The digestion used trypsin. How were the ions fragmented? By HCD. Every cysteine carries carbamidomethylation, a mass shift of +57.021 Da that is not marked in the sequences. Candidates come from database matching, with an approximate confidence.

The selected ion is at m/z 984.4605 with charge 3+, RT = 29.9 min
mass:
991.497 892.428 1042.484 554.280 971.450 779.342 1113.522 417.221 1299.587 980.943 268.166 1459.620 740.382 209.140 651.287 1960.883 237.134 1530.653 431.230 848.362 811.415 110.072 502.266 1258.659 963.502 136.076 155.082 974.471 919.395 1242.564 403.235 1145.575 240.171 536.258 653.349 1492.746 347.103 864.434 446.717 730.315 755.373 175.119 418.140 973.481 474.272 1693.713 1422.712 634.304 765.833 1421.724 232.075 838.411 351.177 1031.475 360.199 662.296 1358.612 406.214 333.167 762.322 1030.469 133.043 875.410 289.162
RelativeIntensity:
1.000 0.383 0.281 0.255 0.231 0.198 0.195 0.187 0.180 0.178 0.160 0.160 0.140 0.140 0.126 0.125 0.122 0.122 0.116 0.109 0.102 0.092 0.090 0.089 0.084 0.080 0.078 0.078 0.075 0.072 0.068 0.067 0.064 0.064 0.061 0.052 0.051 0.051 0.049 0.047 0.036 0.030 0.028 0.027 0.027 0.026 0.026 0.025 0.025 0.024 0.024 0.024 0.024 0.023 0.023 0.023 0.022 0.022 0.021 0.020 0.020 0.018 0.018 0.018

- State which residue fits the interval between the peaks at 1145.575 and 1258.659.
  Delta = 113.084; match: leucine or isoleucine (L/I) (residue mass 113.084).

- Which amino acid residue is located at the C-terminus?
  Arginine (R)

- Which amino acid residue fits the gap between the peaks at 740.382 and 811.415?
  Gap: 71.033 | Match: alanine (A) | Residue mass: 71.037

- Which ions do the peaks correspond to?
  y1	175.119
y2	289.162
y3	360.199
y4	417.221
y5	554.280
y6	653.349
y7	740.382
y8	811.415
y8 2+	406.214
y9	971.450
y10	1042.484
y11	1113.522
y12	1242.564
y13	1299.587
y14	1459.620
y14 2+	730.315
y15	1530.653
y15 2+	765.833
y16	1693.713
y19	1960.883
y19 2+	980.943
y20 2+	1030.469
b2	237.134
b3	351.177
b5	536.258
b6	651.287
b7	779.342
b8	892.428
b8 2+	446.717
b9	991.497
b11	1145.575
b12	1258.659
b13	1421.724
b14	1492.746
b3-H2O	333.167
b7-NH3	762.322
b8-NH3	875.410
b9-H2O	973.481
b9-NH3	974.471
a2	209.140
a8	864.434
a9	963.502
internal-PG	155.082
internal-AC	232.075
internal-PGL	268.166
internal-CGE	347.103
internal-ACGE	418.140
internal-PGLY	431.230
internal-PGLYA	502.266
internal-PGLYAC	662.296
H immonium	110.072
C(cam) immonium	133.043
Y immonium	136.076

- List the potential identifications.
  HVNGQDQIVPGLYACGEAACASVHGANR (99%)

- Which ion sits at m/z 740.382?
  The signal at m/z 740.382 corresponds to y7, namely the last 7 residues (SVHGANR), charge 1+.

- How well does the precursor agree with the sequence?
  Referenced to the computed m/z of 984.4594, the error is +1.2 ppm.

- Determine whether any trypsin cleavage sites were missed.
  The peptide contains none.